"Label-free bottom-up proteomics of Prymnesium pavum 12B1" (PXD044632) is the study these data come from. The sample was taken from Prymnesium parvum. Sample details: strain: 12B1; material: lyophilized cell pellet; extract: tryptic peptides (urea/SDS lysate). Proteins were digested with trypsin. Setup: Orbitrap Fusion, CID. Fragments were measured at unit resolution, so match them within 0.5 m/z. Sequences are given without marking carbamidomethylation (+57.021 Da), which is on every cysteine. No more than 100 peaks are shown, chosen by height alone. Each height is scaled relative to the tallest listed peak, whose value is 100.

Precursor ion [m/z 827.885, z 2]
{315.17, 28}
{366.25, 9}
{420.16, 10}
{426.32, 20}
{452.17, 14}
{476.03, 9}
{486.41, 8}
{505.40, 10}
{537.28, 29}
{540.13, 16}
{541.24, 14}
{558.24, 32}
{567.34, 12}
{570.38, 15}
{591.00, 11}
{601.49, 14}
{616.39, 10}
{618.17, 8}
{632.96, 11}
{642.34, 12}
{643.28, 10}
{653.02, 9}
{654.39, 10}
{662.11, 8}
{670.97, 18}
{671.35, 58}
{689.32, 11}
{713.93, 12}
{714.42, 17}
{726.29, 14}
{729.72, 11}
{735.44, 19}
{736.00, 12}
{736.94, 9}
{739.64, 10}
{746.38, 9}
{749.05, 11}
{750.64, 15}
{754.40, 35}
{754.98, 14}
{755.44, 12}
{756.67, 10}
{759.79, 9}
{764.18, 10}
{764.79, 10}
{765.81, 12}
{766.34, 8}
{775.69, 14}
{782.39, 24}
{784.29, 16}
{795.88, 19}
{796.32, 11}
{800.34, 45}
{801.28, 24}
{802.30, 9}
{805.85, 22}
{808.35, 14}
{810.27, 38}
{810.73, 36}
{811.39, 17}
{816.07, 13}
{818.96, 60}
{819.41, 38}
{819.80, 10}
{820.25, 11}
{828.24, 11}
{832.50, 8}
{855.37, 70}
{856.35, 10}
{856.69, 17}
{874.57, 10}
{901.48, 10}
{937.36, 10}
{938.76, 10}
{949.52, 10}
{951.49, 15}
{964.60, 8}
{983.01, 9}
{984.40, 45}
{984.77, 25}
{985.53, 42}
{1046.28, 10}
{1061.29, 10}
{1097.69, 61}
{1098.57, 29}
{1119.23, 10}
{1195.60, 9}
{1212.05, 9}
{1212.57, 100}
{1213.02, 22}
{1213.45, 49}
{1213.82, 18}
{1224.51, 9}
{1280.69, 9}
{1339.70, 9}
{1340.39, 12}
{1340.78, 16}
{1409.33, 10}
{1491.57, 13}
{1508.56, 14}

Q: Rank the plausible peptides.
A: ANEKDIETCYNAVK
Reliability: almost certain

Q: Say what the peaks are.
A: y_6 = 754.40, y_7 = 855.37, y_8 = 984.40, y_9 = 1097.69, y_10 = 1212.57, y_11 = 1340.78, y_11++ = 670.97, y_12++ = 735.44, b_3 = 315.17, b_5 = 558.24, b_6 = 671.35, b_7 = 800.34, b_8 = 901.48, b_10 = 1224.51, y_10-NH3 = 1195.60, b_6-NH3 = 654.39, b_7-H2O = 782.39, parent-H2O++ = 818.96, b_7 iso1 = 801.28, y_7 iso1 = 856.35, y_9 iso1 = 1098.57

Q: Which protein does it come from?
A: 2-isopropylmalate synthase (AB1Y20_001976, A0AB34J9P6), residues 607 to 620.

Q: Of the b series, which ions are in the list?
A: b3, b5, b6, b7, b8 and b10.

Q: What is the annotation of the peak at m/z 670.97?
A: m/z 670.97 represents y_11++, namely the last 11 residues (KDIETCYNAVK), charge 2+.

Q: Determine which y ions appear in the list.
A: y6, y7, y8, y9, y10, y11 and y12.